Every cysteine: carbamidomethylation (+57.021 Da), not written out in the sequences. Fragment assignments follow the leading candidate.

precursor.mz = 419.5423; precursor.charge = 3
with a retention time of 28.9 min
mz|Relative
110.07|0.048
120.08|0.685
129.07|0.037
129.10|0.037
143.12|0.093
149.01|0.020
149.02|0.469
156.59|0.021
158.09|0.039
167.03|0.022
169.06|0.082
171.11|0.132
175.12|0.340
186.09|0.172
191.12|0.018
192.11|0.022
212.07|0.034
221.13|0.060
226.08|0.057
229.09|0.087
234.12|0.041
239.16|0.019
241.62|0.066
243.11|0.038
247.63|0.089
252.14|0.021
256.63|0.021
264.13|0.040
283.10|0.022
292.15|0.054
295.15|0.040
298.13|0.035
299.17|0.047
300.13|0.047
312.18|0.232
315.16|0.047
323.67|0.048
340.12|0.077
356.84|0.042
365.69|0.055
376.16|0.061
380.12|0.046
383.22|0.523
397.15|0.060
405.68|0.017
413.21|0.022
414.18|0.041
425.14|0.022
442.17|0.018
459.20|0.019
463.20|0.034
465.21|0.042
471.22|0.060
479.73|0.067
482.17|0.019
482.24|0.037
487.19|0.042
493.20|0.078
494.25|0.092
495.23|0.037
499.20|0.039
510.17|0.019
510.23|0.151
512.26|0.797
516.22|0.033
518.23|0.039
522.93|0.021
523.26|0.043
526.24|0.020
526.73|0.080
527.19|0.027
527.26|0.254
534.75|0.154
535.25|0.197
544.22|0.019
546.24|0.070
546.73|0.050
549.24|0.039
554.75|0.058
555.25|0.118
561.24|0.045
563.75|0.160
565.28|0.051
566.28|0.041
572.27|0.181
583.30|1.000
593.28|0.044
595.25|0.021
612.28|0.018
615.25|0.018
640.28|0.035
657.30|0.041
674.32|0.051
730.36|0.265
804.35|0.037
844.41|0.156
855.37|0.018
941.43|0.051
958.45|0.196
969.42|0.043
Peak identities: 110.07 imm H, 120.08 imm F, 143.12 a2, 156.59 y2++, 158.09 y1-NH3, 171.11 b2, 175.12 y1, 186.09 int. GQ, 192.11 y3++, 229.09 int. NN, 243.11 int. QN, 247.63 y4-H2O++, 256.63 y4++, 292.15 y5++, 295.15 y2-NH3, 299.17 b3, 300.13 int. GQN, 312.18 y2, 365.69 y6++, 376.16 int. NNF, 383.22 y3, 413.21 b4, 471.22 y8-NH3++, 479.73 y8++, 494.25 y4-H2O, 495.23 y4-NH3, 510.23 b5-NH3, 512.26 y4, 527.26 b5, 534.75 y9-H2O++, 535.25 y9-H2O++ 13C, 563.75 y10-NH3++, 565.28 y5-H2O, 572.27 y10++, 583.30 y5, 657.30 b6-NH3, 674.32 b6, 730.36 y6, 844.41 y7, 941.43 y8-NH3, 958.45 y8
Leading candidate: LGQNNFAEAHR - confident
PTMs: none; Molecular formula: C53H81N19O17; Error: -0.6 ppm; Share of listed intensity explained: 71%; Observed mass: 1255.605 Da

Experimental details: The sample was sourced from Homo sapiens. The method of fragmentation was HCD.